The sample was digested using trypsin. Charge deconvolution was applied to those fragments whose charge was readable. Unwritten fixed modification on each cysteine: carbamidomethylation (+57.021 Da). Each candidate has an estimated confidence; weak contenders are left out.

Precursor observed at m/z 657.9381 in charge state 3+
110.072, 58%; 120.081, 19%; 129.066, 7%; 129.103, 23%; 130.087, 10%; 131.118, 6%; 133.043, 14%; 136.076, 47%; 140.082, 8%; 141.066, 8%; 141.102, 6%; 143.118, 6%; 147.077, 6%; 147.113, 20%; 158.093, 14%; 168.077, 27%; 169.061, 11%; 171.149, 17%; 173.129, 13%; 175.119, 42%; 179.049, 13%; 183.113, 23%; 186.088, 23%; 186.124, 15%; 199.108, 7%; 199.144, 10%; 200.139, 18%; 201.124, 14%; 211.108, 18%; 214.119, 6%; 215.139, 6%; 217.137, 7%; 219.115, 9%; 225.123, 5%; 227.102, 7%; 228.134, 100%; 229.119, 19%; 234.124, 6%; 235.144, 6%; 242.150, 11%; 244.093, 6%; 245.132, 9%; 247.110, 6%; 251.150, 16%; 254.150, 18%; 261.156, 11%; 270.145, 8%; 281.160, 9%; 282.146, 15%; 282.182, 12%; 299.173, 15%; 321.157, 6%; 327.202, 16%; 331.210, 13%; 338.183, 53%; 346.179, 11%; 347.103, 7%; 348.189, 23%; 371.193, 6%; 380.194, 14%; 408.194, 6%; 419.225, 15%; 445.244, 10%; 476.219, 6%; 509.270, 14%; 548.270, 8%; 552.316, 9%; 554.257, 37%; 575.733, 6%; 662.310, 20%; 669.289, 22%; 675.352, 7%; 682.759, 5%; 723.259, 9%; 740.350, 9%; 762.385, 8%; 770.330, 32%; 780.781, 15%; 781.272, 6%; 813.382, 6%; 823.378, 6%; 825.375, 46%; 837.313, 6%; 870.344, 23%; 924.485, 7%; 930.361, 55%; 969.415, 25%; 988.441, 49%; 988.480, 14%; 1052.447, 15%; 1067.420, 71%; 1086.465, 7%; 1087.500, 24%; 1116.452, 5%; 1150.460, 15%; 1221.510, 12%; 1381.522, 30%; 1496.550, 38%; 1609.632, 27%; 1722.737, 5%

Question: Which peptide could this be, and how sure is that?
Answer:
  QGILDCAM[Oxidation]HCTDSEYR, firm, 99%

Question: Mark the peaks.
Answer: 175.119 [y1]; 338.183 [y2]; 554.257 [y4]; 669.289 [y5]; 770.330 [y6]; 930.361 [y7]; 1067.420 [y8]; 723.259 [y11^2+]; 780.781 [y12^2+]; 837.313 [y13^2+]; 186.088 [b2]; 299.173 [b3]; 321.157 [y2-17]; 1150.460 [y9-64]; 1381.522 [y11-64]; 1496.550 [y12-64]; 1609.632 [y13-64]; 168.077 [b2-18]; 169.061 [b2-17]; 281.160 [b3-18]; 282.146 [b3-17]; 509.270 [b5-18]; 740.350 [b7-18]; 158.093 [a2]; 347.103 [int DCA]; 110.072 [imm(H)]; 133.043 [imm(C(cam))]; 136.076 [imm(Y)]

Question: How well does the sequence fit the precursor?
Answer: m/z (calc) = 657.9380; error = +0.2 ppm.

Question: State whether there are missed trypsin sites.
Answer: No, none.

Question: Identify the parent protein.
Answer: Nucleolar protein 10 isoform X10 (LOC118273387, A0A9R0DMC6, Spodoptera frugiperda), residues 211 to 226.